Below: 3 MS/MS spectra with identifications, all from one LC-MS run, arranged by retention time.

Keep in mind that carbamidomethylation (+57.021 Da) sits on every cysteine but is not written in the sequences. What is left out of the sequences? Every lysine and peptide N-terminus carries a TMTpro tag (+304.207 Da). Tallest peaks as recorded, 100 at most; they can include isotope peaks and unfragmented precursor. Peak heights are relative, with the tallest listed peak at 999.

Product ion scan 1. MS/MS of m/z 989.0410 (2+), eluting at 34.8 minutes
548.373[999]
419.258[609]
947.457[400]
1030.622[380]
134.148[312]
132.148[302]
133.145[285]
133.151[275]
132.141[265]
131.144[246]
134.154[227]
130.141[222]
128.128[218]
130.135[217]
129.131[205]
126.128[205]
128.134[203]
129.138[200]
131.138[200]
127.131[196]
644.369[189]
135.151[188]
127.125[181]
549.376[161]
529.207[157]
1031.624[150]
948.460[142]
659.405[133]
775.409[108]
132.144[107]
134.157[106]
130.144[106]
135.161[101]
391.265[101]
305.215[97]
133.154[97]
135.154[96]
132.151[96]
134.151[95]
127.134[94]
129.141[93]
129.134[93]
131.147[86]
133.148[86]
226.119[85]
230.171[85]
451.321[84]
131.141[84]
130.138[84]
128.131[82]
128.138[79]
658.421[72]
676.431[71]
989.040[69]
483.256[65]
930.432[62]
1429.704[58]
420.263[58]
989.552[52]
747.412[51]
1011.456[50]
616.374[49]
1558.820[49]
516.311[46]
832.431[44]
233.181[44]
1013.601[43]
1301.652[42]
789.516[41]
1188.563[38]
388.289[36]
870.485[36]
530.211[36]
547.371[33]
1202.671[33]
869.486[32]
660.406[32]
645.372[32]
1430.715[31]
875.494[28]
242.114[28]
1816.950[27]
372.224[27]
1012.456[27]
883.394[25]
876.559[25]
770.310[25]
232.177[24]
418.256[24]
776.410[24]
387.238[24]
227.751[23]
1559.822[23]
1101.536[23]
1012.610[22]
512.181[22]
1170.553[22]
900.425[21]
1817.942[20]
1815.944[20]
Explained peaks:
451.321,y1
548.373,y2
676.431,y3
789.516,y4
1030.622,y7
1202.671,y9
1558.820,y12
419.258,b1
516.311,b2
644.369,b3
775.409,b4
832.431,b5
947.457,b6
1101.536,b8
1188.563,b9
1301.652,b10
1429.704,b11
658.421,y3-H2O
659.405,y3-NH3
1012.610,y7-H2O
1013.601,y7-NH3
930.432,b6-NH3
1170.553,b9-H2O
391.265,a1
616.374,a3
747.412,a4
989.040,prec++
226.119,int PQ
242.114,int PGS
483.256,int PGSLQ
529.207,int PQMGD
305.215,tag ion
126.128,reporter
127.125,reporter
127.131,reporter
127.134,reporter
128.128,reporter
128.131,reporter
128.134,reporter
128.138,reporter
129.131,reporter
129.134,reporter
129.138,reporter
129.141,reporter
130.135,reporter
130.138,reporter
130.141,reporter
130.144,reporter
131.138,reporter
131.141,reporter
131.144,reporter
131.147,reporter
132.141,reporter
132.144,reporter
132.148,reporter
132.151,reporter
133.145,reporter
133.148,reporter
133.151,reporter
133.154,reporter
134.148,reporter
134.151,reporter
134.154,reporter
134.157,reporter
135.151,reporter
135.154,reporter
135.161,reporter
420.263,b1 13C
530.211,int PQMGD 13C
549.376,y2 13C
645.372,b3 13C
660.406,y3-NH3 13C
776.410,b4 13C
948.460,b6 13C
1031.624,y7 13C
1430.715,b11 13C
1559.822,y12 13C
Suggested sequence: NPQMGDPGSLQPK
Est. probability: 99%
Mods: only the fixed ones
Calculated mass: 1976.0646 Da
Intensity explained: 94%
Residues whose order the peaks leave open: P7-G8

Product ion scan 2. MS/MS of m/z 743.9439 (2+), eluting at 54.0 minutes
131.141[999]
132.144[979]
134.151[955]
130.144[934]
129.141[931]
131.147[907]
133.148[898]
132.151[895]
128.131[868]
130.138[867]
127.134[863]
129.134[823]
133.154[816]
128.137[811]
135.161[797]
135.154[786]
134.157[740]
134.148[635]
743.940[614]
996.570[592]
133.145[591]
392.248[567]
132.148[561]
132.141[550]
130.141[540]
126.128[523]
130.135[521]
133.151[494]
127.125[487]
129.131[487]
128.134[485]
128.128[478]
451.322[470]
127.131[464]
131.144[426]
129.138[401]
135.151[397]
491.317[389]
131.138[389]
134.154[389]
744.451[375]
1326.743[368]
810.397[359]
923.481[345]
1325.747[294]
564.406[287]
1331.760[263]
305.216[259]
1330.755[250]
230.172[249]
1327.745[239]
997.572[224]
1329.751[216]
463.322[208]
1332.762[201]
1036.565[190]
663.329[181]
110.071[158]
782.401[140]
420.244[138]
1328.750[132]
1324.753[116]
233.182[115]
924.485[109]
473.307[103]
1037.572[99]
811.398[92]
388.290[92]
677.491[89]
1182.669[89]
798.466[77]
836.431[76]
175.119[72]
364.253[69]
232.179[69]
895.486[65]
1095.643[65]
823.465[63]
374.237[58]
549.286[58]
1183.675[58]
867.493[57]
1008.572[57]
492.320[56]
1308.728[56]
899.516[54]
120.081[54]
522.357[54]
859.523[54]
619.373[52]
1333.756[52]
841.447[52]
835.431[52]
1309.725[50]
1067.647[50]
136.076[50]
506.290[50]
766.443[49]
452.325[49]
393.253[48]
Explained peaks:
451.322,y1
564.406,y2
677.491,y3
1067.647,y6
420.244,b1
549.286,b2
663.329,b3
810.397,b4
923.481,b5
1036.565,b6
392.248,a1
782.401,a4
895.486,a5
1008.572,a6
743.940,prec++
120.081,imm. F
305.216,tag ion
126.128,reporter
127.125,reporter
127.131,reporter
127.134,reporter
128.128,reporter
128.131,reporter
128.134,reporter
128.137,reporter
129.131,reporter
129.134,reporter
129.138,reporter
129.141,reporter
130.135,reporter
130.138,reporter
130.141,reporter
130.144,reporter
131.138,reporter
131.141,reporter
131.144,reporter
131.147,reporter
132.141,reporter
132.144,reporter
132.148,reporter
132.151,reporter
133.145,reporter
133.148,reporter
133.151,reporter
133.154,reporter
134.148,reporter
134.151,reporter
134.154,reporter
134.157,reporter
135.151,reporter
135.154,reporter
135.161,reporter
393.253,a1 13C
452.325,y1 13C
811.398,b4 13C
924.485,b5 13C
1037.572,b6 13C
Suggested sequence: DENFILK
Est. probability: 99%
Mods: only the fixed ones
Calculated mass: 1485.8688 Da
Intensity explained: 82%
Residues whose order the peaks leave open: none

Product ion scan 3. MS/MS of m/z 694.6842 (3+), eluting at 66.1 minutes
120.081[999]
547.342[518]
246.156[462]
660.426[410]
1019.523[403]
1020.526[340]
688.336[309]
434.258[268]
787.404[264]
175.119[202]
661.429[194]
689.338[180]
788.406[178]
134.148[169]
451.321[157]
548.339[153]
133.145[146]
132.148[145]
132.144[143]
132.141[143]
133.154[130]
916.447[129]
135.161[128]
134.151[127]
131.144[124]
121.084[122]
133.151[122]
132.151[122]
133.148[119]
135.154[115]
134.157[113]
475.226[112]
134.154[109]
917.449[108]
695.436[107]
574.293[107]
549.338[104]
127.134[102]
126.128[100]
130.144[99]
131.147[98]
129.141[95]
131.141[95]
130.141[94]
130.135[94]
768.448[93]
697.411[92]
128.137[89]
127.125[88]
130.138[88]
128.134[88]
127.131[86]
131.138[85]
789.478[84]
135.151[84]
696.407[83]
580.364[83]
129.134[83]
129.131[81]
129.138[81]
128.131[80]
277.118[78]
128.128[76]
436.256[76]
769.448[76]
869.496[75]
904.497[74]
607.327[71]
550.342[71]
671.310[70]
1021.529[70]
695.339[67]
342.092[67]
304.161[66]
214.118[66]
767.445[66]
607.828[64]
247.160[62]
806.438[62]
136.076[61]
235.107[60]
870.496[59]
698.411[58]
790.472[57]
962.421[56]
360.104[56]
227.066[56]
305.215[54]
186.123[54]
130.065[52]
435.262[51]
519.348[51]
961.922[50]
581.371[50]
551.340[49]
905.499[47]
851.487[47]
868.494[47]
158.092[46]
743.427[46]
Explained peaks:
175.119,y1
246.156,y2
475.226,y4
574.293,y5
688.336,y6
787.404,y7
916.447,y8
434.258,b1
547.342,b2
660.426,b3
904.497,b5
1019.523,b6
158.092,y1-NH3
671.310,y6-NH3
519.348,a2
186.123,int VN-CO
214.118,int VN
277.118,int FE
342.092,int EDD-H2O
360.104,int EDD
120.081,imm. F
305.215,tag ion
126.128,reporter
127.125,reporter
127.131,reporter
127.134,reporter
128.128,reporter
128.131,reporter
128.134,reporter
128.137,reporter
129.131,reporter
129.134,reporter
129.138,reporter
129.141,reporter
130.135,reporter
130.138,reporter
130.141,reporter
130.144,reporter
131.138,reporter
131.141,reporter
131.144,reporter
131.147,reporter
132.141,reporter
132.144,reporter
132.148,reporter
132.151,reporter
133.145,reporter
133.148,reporter
133.151,reporter
133.154,reporter
134.148,reporter
134.151,reporter
134.154,reporter
134.157,reporter
135.151,reporter
135.154,reporter
135.161,reporter
121.084,imm. F 13C
247.160,y2 13C
435.262,b1 13C
661.429,b3 13C
689.338,y6 13C
788.406,y7 13C
905.499,b5 13C
917.449,y8 13C
1020.526,b6 13C
1021.529,b6 13C2
Suggested sequence: ELIEDDFEVNVNDAR
Est. probability: 99%
Mods: only the fixed ones
Calculated mass: 2081.0238 Da
Intensity explained: 80%
Residues whose order the peaks leave open: E4-D5, N12-D13

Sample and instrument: The sample originates from Homo sapiens. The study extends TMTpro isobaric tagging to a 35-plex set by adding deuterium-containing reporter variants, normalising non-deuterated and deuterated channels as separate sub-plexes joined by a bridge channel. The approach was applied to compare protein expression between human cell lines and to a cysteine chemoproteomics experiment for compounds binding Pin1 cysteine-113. Sample conditions: material: cells. Digestion enzyme: trypsin. Fragmented using HCD.